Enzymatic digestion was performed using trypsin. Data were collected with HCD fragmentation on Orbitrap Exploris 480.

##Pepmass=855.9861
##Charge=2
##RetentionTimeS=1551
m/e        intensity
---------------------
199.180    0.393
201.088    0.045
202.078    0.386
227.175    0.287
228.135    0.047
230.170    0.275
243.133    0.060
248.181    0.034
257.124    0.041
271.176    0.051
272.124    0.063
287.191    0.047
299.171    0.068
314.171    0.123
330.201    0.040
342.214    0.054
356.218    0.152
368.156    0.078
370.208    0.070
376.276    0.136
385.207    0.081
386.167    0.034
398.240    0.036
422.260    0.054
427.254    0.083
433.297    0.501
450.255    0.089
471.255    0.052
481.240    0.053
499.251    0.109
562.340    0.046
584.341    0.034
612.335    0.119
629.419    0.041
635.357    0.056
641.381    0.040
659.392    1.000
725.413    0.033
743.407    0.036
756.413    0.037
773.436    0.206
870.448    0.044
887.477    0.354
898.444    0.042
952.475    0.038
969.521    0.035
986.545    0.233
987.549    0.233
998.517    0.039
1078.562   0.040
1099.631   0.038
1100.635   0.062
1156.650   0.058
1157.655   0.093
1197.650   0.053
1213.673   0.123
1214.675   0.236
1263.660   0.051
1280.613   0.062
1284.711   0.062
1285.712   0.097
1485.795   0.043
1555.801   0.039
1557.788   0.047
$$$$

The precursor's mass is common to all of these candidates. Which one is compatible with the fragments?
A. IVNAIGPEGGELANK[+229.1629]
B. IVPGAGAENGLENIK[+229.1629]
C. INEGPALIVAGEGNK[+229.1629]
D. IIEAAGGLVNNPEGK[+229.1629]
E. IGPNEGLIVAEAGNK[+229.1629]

D

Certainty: 0.99
Matched peaks: 376.28 y1, 433.30 y2, 562.34 y3, 659.39 y4, 773.44 y5, 887.48 y6, 986.55 y7, 1099.63 y8, 1156.65 y9, 1213.67 y10, 1284.71 y11, 227.18 b2, 356.22 b3, 427.25 b4, 612.34 b7, 725.41 b8, 641.38 y4-H2O, 756.41 y5-NH3, 870.45 y6-NH3, 969.52 y7-NH3, 199.18 a2, 584.34 a7, 201.09 internal EA, 228.14 internal GGL, 243.13 internal IE, 257.12 internal AAGG, 272.12 internal EAA, 299.17 internal AGGL, 314.17 internal IEA, 385.21 internal IEAA, 230.17 tag ion, 987.55 y7 iso1, 1285.71 y11 iso1